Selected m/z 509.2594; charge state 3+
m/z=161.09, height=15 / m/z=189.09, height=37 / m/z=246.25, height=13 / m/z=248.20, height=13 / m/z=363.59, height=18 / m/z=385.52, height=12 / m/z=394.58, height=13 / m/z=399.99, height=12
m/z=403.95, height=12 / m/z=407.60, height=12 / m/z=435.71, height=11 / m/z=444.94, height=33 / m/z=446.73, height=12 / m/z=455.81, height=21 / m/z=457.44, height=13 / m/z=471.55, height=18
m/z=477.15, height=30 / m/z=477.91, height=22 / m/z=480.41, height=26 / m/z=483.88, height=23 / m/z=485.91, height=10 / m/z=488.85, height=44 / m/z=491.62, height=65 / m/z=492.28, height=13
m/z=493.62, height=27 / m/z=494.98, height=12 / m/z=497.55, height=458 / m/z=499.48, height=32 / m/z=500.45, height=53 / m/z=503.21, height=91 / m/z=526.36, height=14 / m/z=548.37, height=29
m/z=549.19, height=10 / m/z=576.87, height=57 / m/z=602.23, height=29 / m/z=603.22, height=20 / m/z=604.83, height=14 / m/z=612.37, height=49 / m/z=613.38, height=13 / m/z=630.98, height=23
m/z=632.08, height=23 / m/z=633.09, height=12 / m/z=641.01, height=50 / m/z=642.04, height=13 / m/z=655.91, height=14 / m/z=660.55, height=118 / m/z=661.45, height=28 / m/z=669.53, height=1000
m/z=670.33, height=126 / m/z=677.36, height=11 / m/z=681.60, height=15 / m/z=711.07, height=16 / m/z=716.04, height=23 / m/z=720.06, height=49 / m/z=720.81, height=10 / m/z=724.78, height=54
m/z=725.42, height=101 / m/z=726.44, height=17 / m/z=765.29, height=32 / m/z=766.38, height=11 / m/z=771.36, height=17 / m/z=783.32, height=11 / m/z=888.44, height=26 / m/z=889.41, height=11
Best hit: STGQTYYLNLHTK
Probability correct: 0.99
Mods: none | Elemental formula: C68H104N18O22 | Monoisotopic mass: 1524.7573 Da | Precursor error: -0.6 ppm | Cleavages seen: 7 of 12 | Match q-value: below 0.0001 | Species: Bemisia tabaci
Annotated peaks:
m/z=161.09, height=15, assignment=? / m/z=189.09, height=37, assignment=b2 / m/z=246.25, height=13, assignment=? / m/z=248.20, height=13, assignment=? / m/z=363.59, height=18, assignment=? / m/z=385.52, height=12, assignment=? / m/z=394.58, height=13, assignment=? / m/z=399.99, height=12, assignment=?
m/z=403.95, height=12, assignment=? / m/z=407.60, height=12, assignment=? / m/z=435.71, height=11, assignment=? / m/z=444.94, height=33, assignment=y7++ / m/z=446.73, height=12, assignment=? / m/z=455.81, height=21, assignment=? / m/z=457.44, height=13, assignment=? / m/z=471.55, height=18, assignment=?
m/z=477.15, height=30, assignment=? / m/z=477.91, height=22, assignment=? / m/z=480.41, height=26, assignment=? / m/z=483.88, height=23, assignment=? / m/z=485.91, height=10, assignment=? / m/z=488.85, height=44, assignment=? / m/z=491.62, height=65, assignment=? / m/z=492.28, height=13, assignment=?
m/z=493.62, height=27, assignment=? / m/z=494.98, height=12, assignment=? / m/z=497.55, height=458, assignment=? / m/z=499.48, height=32, assignment=? / m/z=500.45, height=53, assignment=? / m/z=503.21, height=91, assignment=parent-H2O+++ / m/z=526.36, height=14, assignment=? / m/z=548.37, height=29, assignment=?
m/z=549.19, height=10, assignment=? / m/z=576.87, height=57, assignment=y9++ / m/z=602.23, height=29, assignment=? / m/z=603.22, height=20, assignment=? / m/z=604.83, height=14, assignment=? / m/z=612.37, height=49, assignment=y5 / m/z=613.38, height=13, assignment=y5 isotope / m/z=630.98, height=23, assignment=?
m/z=632.08, height=23, assignment=? / m/z=633.09, height=12, assignment=? / m/z=641.01, height=50, assignment=y10++ / m/z=642.04, height=13, assignment=? / m/z=655.91, height=14, assignment=? / m/z=660.55, height=118, assignment=y11-H2O++ / m/z=661.45, height=28, assignment=? / m/z=669.53, height=1000, assignment=y11++
m/z=670.33, height=126, assignment=? / m/z=677.36, height=11, assignment=? / m/z=681.60, height=15, assignment=? / m/z=711.07, height=16, assignment=? / m/z=716.04, height=23, assignment=? / m/z=720.06, height=49, assignment=y12++ / m/z=720.81, height=10, assignment=? / m/z=724.78, height=54, assignment=?
m/z=725.42, height=101, assignment=y6 / m/z=726.44, height=17, assignment=y6 isotope / m/z=765.29, height=32, assignment=? / m/z=766.38, height=11, assignment=? / m/z=771.36, height=17, assignment=? / m/z=783.32, height=11, assignment=? / m/z=888.44, height=26, assignment=y7 / m/z=889.41, height=11, assignment=y7 isotope

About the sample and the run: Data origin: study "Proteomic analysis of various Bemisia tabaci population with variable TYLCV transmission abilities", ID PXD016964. Sample organism: Bemisia tabaci. Whole-body proteomes of nine laboratory-reared whitefly populations from two cryptic species (MEAM1 and MED) differing in their ability to transmit Tomato yellow leaf curl virus were compared. The aim was to find insect and bacterial symbiont proteins associated with efficient virus transmission, with three biological and three technical replicates per population. Sample conditions: material: whole adult insects; medium: cotton seedlings. Protein digestion was performed with trypsin. The spectra were recorded on LTQ Orbitrap Velos. Fragment masses are of low resolution, good to about 0.5 m/z.